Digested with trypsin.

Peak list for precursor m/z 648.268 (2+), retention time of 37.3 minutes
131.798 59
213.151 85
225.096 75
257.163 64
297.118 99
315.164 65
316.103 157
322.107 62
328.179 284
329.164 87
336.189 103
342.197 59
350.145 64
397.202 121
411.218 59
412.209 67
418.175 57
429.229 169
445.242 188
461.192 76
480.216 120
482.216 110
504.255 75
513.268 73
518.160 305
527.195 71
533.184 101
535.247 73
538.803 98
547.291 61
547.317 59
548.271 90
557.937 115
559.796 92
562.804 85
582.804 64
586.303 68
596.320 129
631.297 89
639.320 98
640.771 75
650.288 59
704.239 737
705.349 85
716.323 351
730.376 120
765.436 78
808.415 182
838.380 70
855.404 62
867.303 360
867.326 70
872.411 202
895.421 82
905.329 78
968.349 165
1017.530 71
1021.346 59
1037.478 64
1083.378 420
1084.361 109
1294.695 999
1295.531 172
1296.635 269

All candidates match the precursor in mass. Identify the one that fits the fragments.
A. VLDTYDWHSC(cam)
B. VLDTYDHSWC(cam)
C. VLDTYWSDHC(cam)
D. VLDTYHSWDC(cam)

Result: C, VLDTYWSDHC(cam).

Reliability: probable
Assignments:
316.103 y2
518.160 y4
704.239 y5
867.303 y6
968.349 y7
1083.378 y8
328.179 b3
429.229 b4
533.184 y8-H2O++
411.218 b4-H2O
1295.531 precursor